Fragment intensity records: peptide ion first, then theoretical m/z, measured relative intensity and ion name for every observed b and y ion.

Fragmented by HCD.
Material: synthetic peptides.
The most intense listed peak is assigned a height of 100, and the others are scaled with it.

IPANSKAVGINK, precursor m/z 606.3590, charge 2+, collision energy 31
(147.113,6)[y1] (211.144,6)[b2] (261.156,12)[y2] (282.181,3)[b3] (374.240,1)[y3]
(396.224,1)[b4] (431.261,6)[y4] (465.772,5)[y9++] (483.256,1)[b5] (501.291,7)[y10++]
(530.330,4)[y5] (549.817,100)[y11++] (601.367,7)[y6] (611.351,2)[b6] (682.388,1)[b7]
(729.462,3)[y7] (781.457,3)[b8] (816.494,6)[y8] (838.478,7)[b9] (930.537,8)[y9]
(951.562,4)[b10] (1001.574,16)[y10] (1098.627,7)[y11]

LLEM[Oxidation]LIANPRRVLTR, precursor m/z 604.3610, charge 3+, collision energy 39
(175.119,100)[y1] (227.175,72)[b2] (276.167,16)[y2] (322.714,8)[y5++] (356.218,18)[b3]
(389.251,5)[y3] (449.291,12)[y7++] (488.319,11)[y4] (503.253,9)[b4] (506.312,7)[y8++]
(541.831,38)[y9++] (598.373,53)[y10++] (644.420,5)[y5] (654.915,41)[y11++] (728.432,14)[y12++]
(729.422,5)[b6] (792.954,20)[y13++] (849.496,9)[y14++]

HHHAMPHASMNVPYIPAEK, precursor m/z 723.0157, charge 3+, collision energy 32
(138.066,1)[b2++] (147.113,6)[y1] (206.596,1)[b3++] (242.114,1)[b4++] (275.125,52)[b2]
(276.155,11)[y2] (307.634,3)[b5++] (347.193,7)[y3] (356.161,6)[b6++] (409.226,3)[y7++]
(412.184,3)[b3] (424.690,17)[b7++] (444.245,100)[y4] (460.209,10)[b8++] (483.221,6)[b4]
(503.725,10)[b9++] (557.329,7)[y5] (569.245,3)[b10++] (614.262,19)[b5] (626.267,27)[b11++]
(675.801,19)[b12++] (711.314,4)[b6] (720.393,2)[y6] (724.327,4)[b13++] (728.866,1)[y13++]
(777.393,2)[y14++] (805.859,4)[b14++] (817.445,24)[y7] (842.913,1)[y15++] (848.373,3)[b7]
(862.401,1)[b15++] (878.431,1)[y16++] (916.514,2)[y8] (919.410,2)[b8] (946.961,2)[y17++]
(1006.442,1)[b9] (1015.490,1)[y18++] (1030.557,2)[y9] (1137.483,1)[b10] (1161.597,1)[y10]
(1248.629,2)[y11] (1251.526,1)[b11] (1319.666,2)[y12] (1350.594,2)[b12] (1456.725,1)[y13]
(1553.778,1)[y14] (1610.710,1)[b14]

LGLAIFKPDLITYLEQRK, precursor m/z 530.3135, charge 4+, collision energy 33
(147.113,10)[y1] (171.113,58)[b2] (216.140,4)[y3++] (280.661,3)[y4++] (284.197,25)[b3]
(303.214,5)[y2] (337.203,9)[y5++] (355.234,26)[b4] (418.735,19)[y6++] (431.272,26)[y3]
(459.258,11)[y11+++] (468.318,3)[b5] (469.259,33)[y7++] (478.284,2)[b9++] (501.956,10)[y12+++]
(525.801,8)[y8++] (550.979,16)[y13+++] (560.315,46)[y4] (582.343,10)[y9++] (588.673,32)[y14+++]
(612.352,81)[y15+++] (639.856,5)[y10++] (650.047,21)[y16+++] (658.047,4)[b17+++] (669.054,84)[y17+++]
(673.399,47)[y5] (688.383,100)[y11++] (752.430,31)[y12++] (825.964,44)[y13++] (836.462,32)[y6]
(882.506,14)[y14++] (918.025,11)[y15++] (937.510,44)[y7] (955.561,16)[b9] (1050.594,5)[y8]
(1068.645,6)[b10] (1163.678,5)[y9] (1375.758,13)[y11]

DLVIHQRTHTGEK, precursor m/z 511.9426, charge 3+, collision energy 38
(147.113,21)[y1] (229.118,80)[b2] (276.155,5)[y2] (328.187,19)[b3] (333.177,17)[y3]
(414.720,3)[y7++] (434.225,24)[y4] (478.749,17)[y8++] (547.279,100)[y9++] (571.283,7)[y5]
(603.821,63)[y10++] (653.355,67)[y11++] (672.331,3)[y6] (694.357,5)[b12++] (709.897,3)[y12++]
(828.432,10)[y7] (956.491,23)[y8] (1093.550,8)[y9]

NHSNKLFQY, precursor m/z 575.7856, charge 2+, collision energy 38
(182.081,26)[y1] (252.109,100)[b2] (310.140,10)[y2] (339.141,20)[b3] (453.184,30)[b4]
(581.279,15)[b5] (694.363,9)[b6] (841.432,5)[b7] (899.462,5)[y7]

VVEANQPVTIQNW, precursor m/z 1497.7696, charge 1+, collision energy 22
(319.140,1)[y2] (328.187,1)[b3] (399.224,1)[b4] (447.199,4)[y3] (513.267,2)[b5]
(560.283,1)[y4] (641.325,29)[b6] (661.330,5)[y5] (738.378,6)[b7] (837.446,46)[b8]
(857.452,100)[y7] (938.494,18)[b9] (985.510,11)[y8] (1051.578,58)[b10] (1099.553,6)[y9]
(1170.590,5)[y10] (1179.637,20)[b11] (1293.680,15)[b12] (1299.633,5)[y11]

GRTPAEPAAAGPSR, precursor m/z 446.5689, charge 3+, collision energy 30
(175.119,9)[y1] (180.106,4)[y3++] (206.619,3)[b4++] (244.135,6)[y5++] (306.659,9)[b6++]
(315.172,4)[y7++] (315.178,4)[b3] (355.185,32)[b7++] (359.204,19)[y3] (363.698,53)[y8++]
(390.704,29)[b8++] (416.225,57)[y4] (426.222,26)[b9++] (461.741,5)[b10++] (483.267,26)[b5]
(487.262,58)[y5] (558.299,69)[y6] (612.310,100)[b6] (629.337,37)[y7] (726.389,19)[y8]
(780.400,17)[b8] (851.437,8)[b9]

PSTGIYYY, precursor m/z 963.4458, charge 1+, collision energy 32
(182.081,2)[y1] (185.092,16)[b2] (286.140,16)[b3] (343.161,100)[b4] (345.145,14)[y2]
(456.245,51)[b5] (508.208,2)[y3] (619.309,22)[b6] (782.372,5)[b7]

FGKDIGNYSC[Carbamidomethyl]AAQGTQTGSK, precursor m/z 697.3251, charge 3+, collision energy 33
(147.113,6)[y1] (205.097,3)[b2] (234.145,6)[y2] (291.166,19)[y3] (333.192,4)[b3]
(366.687,4)[b7++] (392.214,31)[y4] (403.704,3)[y8++] (439.222,1)[y9++] (448.219,21)[b4]
(491.735,7)[b9++] (520.273,10)[y5] (554.756,1)[y11++] (561.303,14)[b5] (571.750,3)[b10++]
(598.272,3)[y12++] (607.269,1)[b11++] (618.325,7)[b6] (621.320,19)[y6] (678.342,100)[y7]
(706.817,1)[b13++] (732.367,27)[b7] (765.336,3)[y15++] (806.400,44)[y8] (877.437,57)[y9]
(895.431,10)[b8] (948.474,37)[y10] (982.463,9)[b9] (1108.505,16)[y11] (1142.494,4)[b10]
(1195.537,8)[y12] (1213.531,4)[b11] (1284.568,4)[b12]

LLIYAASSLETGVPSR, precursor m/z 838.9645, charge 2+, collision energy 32
(175.119,32)[y1] (227.175,100)[b2] (340.259,22)[b3] (359.204,82)[y3] (458.272,8)[y4]
(515.294,18)[y5] (616.341,46)[y6] (745.384,36)[y7] (858.468,27)[y8] (945.500,43)[y9]
(1032.532,83)[y10] (1103.569,89)[y11] (1174.606,82)[y12] (1219.657,5)[b12] (1337.670,74)[y13]
(1450.754,19)[y14]

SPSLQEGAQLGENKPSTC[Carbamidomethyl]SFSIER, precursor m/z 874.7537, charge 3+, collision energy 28
(175.119,10)[y1] (185.092,20)[b2] (272.124,17)[b3] (304.162,2)[y2] (385.208,9)[b4]
(504.278,4)[y4] (513.267,13)[b5] (592.274,12)[y10++] (642.309,8)[b6] (651.346,4)[y5]
(656.322,6)[y11++] (699.331,3)[b7] (713.343,4)[y12++] (738.378,6)[y6] (770.368,5)[b8]
(806.375,19)[y14++] (862.917,11)[y15++] (862.926,11)[b17++] (898.409,13)[y7] (898.427,13)[b9]
(926.947,6)[y16++] (962.465,6)[y17++] (990.976,37)[y18++] (999.456,7)[y8] (1011.511,5)[b10]
(1055.497,35)[y19++] (1086.488,10)[y9] (1119.526,29)[y20++] (1176.068,12)[y21++] (1183.541,100)[y10]
(1197.575,3)[b12] (1219.584,19)[y22++] (1311.636,9)[y11] (1425.679,5)[y12] (1554.722,2)[y13]
(1611.743,6)[y14]

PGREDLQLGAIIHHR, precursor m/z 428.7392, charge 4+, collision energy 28
(155.081,23)[b2] (156.593,2)[y2++] (175.119,37)[y1] (225.122,35)[y3++] (278.130,86)[b5++]
(281.664,18)[y4++] (306.187,8)[y8+++] (312.178,48)[y2] (334.672,13)[b6++] (338.206,15)[y5++]
(373.725,14)[y6++] (398.701,63)[b7++] (402.235,100)[y7++] (440.225,4)[b4] (449.237,90)[y3]
(455.243,10)[b8++] (458.777,94)[y8++] (483.754,17)[b9++] (513.279,2)[b14+++] (519.272,28)[b10++]
(519.958,2)[y13+++] (522.807,13)[y9++] (538.966,31)[y14+++] (555.252,33)[b5] (562.321,62)[y4]
(575.814,11)[b11++] (579.349,12)[y10++] (668.336,35)[b6] (675.405,10)[y5] (700.886,3)[b13++]
(746.442,4)[y6] (796.395,26)[b7] (803.464,15)[y7] (916.548,3)[y8] (1037.537,9)[b10]

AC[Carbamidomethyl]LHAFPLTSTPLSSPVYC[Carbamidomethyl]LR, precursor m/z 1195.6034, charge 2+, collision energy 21
(175.119,4)[y1] (448.234,3)[y3] (482.218,15)[b4] (553.255,39)[b5] (611.297,3)[y4]
(700.324,100)[b6] (807.418,11)[y6] (894.450,5)[y7] (910.460,7)[b8] (919.479,2)[y16++]
(981.482,6)[y8] (1011.508,7)[b9] (1023.527,21)[y18++] (1080.070,7)[y19++] (1098.540,6)[b10]
(1160.085,2)[y20++] (1191.619,23)[y10] (1199.588,14)[b11] (1292.667,6)[y11] (1379.699,8)[y12]
(1409.725,3)[b13] (1480.746,6)[y13] (1496.757,1)[b14] (1583.789,3)[b15] (1690.883,55)[y15]
(1837.952,15)[y16] (1908.989,6)[y17]